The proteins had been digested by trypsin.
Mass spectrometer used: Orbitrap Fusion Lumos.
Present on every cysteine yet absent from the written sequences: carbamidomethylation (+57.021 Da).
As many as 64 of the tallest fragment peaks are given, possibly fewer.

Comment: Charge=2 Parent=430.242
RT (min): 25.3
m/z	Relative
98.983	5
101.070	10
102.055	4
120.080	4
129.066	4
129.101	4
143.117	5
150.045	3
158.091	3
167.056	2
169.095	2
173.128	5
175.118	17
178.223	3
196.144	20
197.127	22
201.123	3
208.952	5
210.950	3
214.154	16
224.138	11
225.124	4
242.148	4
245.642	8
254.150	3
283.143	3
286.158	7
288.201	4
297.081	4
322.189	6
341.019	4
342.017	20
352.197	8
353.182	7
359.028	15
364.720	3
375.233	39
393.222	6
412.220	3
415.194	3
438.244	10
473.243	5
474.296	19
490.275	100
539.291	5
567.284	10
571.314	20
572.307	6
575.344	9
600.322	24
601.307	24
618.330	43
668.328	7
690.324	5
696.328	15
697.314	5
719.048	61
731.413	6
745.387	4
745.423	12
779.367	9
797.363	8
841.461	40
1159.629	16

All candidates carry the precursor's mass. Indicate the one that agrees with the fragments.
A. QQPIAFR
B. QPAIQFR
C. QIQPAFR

Candidate C: QIQPAFR. In terms of matched b and y ions, the counts are 4 for A, 3 for B and 8 for C.

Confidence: very high, 99%
Identified fragments:
175.118	y1
322.189	y2
393.222	y3
490.275	y4
245.642	y4²⁺
618.330	y5
731.413	y6
242.148	b2
158.091	y1-NH3
473.243	y4-NH3
601.307	y5-NH3
224.138	b2-H2O
225.124	b2-NH3
352.197	b3-H2O
353.182	b3-NH3
668.328	b6-NH3
101.070	a1
214.154	a2
120.080	F immonium